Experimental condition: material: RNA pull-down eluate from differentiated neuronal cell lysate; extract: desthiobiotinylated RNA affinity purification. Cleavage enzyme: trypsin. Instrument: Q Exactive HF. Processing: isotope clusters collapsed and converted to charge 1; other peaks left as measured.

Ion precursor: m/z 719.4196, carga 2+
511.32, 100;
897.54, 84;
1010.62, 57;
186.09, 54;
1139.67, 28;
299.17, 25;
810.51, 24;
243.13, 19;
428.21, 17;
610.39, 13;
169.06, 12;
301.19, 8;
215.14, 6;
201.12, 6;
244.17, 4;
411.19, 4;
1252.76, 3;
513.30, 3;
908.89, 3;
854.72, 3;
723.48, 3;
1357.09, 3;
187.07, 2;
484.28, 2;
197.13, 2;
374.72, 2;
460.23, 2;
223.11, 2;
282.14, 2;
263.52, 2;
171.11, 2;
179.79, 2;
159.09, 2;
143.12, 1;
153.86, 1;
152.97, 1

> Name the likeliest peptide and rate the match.
1. GQLEISSLVPLGPK 99%

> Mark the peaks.
143.12	int(LG-CO)
169.06	b2-NH3
171.11	int(LG)
186.09	b2
197.13	int(VP)
201.12	int(IS)
215.14	int(LE-CO)
243.13	int(LE)
244.17	y2
282.14	b3-NH3
299.17	b3
301.19	y3
411.19	b4-NH3
428.21	b4
511.32	y5
610.39	y6
723.48	y7
810.51	y8
897.54	y9
1010.62	y10
1139.67	y11
1252.76	y12

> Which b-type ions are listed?
b2, b3 and b4.

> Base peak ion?
m/z 511.32 is assigned as y5, that is, the last 5 residues (PLGPK), charge 1+.

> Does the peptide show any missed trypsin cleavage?
Zero missed sites.

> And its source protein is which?
Rho guanine nucleotide exchange factor 10-like protein (Arhgef10l, A2AWP8), residues 581 to 594.